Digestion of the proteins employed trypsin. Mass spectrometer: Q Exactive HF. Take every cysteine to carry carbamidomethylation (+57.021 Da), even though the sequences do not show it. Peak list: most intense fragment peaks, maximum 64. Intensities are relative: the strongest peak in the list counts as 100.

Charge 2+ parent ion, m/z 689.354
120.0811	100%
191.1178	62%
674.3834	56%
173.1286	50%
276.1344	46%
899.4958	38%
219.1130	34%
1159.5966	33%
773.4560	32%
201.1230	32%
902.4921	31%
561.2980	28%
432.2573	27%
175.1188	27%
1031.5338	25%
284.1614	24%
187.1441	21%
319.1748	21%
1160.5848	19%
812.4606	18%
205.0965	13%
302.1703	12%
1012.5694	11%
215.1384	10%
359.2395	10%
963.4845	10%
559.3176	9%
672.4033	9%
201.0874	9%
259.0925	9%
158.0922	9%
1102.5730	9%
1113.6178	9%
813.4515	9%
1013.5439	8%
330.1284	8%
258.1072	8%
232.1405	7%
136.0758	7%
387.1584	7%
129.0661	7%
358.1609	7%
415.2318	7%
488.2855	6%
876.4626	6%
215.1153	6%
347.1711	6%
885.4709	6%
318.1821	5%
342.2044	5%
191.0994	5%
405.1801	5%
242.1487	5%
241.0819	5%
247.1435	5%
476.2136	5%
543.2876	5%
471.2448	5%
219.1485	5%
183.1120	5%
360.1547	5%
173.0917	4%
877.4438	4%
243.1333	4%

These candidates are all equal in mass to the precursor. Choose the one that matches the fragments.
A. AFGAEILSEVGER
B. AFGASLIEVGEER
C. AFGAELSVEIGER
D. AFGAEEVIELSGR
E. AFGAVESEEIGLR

D fits best. The b and y ions that match come to 9 for A, 7 for B, 9 for C, 15 for D and 7 for E.

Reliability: very high, 99%
Assignments: 120.0811 imm F, 129.0661 int. GA, 158.0922 y1-NH3, 173.0917 int. AE-CO, 175.1188 y1, 191.1178 a2, 201.0874 int. AE, 205.0965 int. FG, 215.1153 y2-NH3, 215.1384 int. IE-CO, 219.1130 b2, 232.1405 y2, 241.0819 int. EE-H2O, 243.1333 int. IE, 258.1072 int. GAE, 259.0925 int. EE, 276.1344 b3, 319.1748 y3, 330.1284 int. AEE, 342.2044 int. EVI, 347.1711 b4, 358.1609 int. EEV, 405.1801 int. FGAE, 415.2318 y4-NH3, 432.2573 y4, 471.2448 int. EEVI, 476.2136 b5, 543.2876 y5-H2O, 561.2980 y5, 674.3834 y6, 773.4560 y7, 885.4709 y8-NH3, 902.4921 y8, 1031.5338 y9, 1102.5730 y10, 1159.5966 y11
Likely also present: SLTLSGM(ox)LAEAIR/2 at m/z 689.37, with 201.1230 b2, 302.1703 b3, 359.2395 y3, 488.2855 y4, 559.3176 y5, 672.4033 y6, 876.4626 y8